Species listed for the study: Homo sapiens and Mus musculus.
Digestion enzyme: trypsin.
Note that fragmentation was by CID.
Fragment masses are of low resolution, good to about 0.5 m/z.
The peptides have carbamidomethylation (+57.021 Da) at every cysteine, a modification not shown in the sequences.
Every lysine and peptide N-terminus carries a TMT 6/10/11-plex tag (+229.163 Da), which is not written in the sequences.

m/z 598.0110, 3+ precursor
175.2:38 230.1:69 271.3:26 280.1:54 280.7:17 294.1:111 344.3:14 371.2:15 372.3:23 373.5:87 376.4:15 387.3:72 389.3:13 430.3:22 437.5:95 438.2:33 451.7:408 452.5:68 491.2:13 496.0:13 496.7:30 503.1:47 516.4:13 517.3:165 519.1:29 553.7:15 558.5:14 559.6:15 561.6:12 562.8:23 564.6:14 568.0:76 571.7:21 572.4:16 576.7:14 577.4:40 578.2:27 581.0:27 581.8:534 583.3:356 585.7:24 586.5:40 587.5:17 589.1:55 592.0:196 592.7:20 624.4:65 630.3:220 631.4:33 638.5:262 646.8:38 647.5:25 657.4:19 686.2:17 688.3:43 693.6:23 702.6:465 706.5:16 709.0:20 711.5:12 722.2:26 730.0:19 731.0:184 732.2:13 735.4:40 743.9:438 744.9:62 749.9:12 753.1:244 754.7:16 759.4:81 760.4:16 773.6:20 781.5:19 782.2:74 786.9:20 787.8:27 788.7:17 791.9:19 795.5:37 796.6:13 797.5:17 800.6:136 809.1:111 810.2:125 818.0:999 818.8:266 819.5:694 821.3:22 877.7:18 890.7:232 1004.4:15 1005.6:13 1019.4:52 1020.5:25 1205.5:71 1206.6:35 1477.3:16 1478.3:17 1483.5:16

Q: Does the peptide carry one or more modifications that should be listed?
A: None to report.

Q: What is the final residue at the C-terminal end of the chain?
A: R (arginine).

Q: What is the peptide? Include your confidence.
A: KWEMELQTLR
Confidence: very strong

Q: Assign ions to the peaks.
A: 175.2: y1, 294.1: b1++, 387.3: b2++, 451.7: b3++, 517.3: y4, 581.8: b5++, 592.0: p-H2O+++, 630.3: y5, 631.4: y5 isotope, 638.5: b6++, 702.6: b7++, 743.9: b8-H2O++, 753.1: b8++, 759.4: y6, 760.4: y6 isotope, 773.6: b2, 800.6: b9-H2O++, 890.7: y7, 1019.4: y8, 1020.5: y8 isotope, 1205.5: y9, 1206.6: y9 isotope

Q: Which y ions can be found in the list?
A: y1, y4, y5, y6, y7, y8 and y9.

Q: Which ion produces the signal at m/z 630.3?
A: The peak at m/z 630.3 comes from y5, that is, the last 5 residues (LQTLR), charge 1+.

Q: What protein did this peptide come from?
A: Homer protein homolog 2 (Homer2, Q9QWW1, Mus musculus), residues 182 to 191.

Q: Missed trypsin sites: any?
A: Total missed: 1 (after K1).